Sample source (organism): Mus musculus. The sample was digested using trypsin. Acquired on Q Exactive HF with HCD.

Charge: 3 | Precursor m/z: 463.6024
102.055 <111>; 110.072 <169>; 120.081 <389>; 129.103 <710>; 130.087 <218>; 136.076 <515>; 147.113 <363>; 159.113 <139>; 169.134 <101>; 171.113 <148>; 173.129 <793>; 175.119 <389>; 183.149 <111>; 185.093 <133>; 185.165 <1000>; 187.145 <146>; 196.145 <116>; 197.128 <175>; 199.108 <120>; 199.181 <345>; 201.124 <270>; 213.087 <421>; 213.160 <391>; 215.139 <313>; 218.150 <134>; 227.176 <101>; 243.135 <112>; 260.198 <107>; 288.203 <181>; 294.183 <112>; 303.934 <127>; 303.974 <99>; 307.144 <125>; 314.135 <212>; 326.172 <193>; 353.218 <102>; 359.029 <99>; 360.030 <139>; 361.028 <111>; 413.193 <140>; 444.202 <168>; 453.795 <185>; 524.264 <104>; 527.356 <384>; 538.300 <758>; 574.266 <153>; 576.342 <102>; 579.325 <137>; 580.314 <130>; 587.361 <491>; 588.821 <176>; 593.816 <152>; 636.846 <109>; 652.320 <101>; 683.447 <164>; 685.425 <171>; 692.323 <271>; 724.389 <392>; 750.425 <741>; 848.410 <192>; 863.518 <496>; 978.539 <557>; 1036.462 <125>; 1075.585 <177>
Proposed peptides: {"VLTPDLYNK(+57.02)LR": 0.75}
Measured neutral mass: 1387.785 Da
Identified fragments:
136.076	imm. Y
175.119	y_1
185.165	a_2
213.160	b_2
288.203	y_2
294.183	y_4++
314.135	int TPD
326.172	int PDL
538.300	y_8++
580.314	y_9-NH3++
587.361	y_4
588.821	y_9++
636.846	y_10-NH3++
750.425	y_5
863.518	y_6
978.539	y_7
1075.585	y_8